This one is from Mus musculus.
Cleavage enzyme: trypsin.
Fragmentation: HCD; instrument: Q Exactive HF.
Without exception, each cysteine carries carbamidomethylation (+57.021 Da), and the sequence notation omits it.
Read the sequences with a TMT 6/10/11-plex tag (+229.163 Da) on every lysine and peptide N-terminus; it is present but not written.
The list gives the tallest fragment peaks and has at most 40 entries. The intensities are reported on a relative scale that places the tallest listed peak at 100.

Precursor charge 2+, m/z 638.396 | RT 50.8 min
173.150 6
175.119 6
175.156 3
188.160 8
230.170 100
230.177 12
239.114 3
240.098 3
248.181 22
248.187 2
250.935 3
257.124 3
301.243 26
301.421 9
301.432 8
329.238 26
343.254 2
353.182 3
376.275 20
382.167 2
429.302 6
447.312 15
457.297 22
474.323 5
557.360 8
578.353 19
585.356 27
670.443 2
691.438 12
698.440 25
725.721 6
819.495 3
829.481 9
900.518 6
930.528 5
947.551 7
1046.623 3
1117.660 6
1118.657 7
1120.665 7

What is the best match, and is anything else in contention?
{"VQQLMAK": "very high"}

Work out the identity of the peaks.
tag ion at 230.170; int QQ at 257.124; a1 at 301.243; b1 at 329.238; y1 at 376.275; a2 at 429.302; y2 at 447.312; b2 at 457.297; a3 at 557.360; y3 at 578.353; b3 at 585.356; a4 at 670.443; y4 at 691.438; b4 at 698.440; y5 at 819.495; b5 at 829.481; b6 at 900.518; y6-NH3 at 930.528; y6 at 947.551

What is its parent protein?
Eukaryotic translation initiation factor 4 gamma 1 (Eif4g1, Q6NZJ6), residues 1024 to 1030.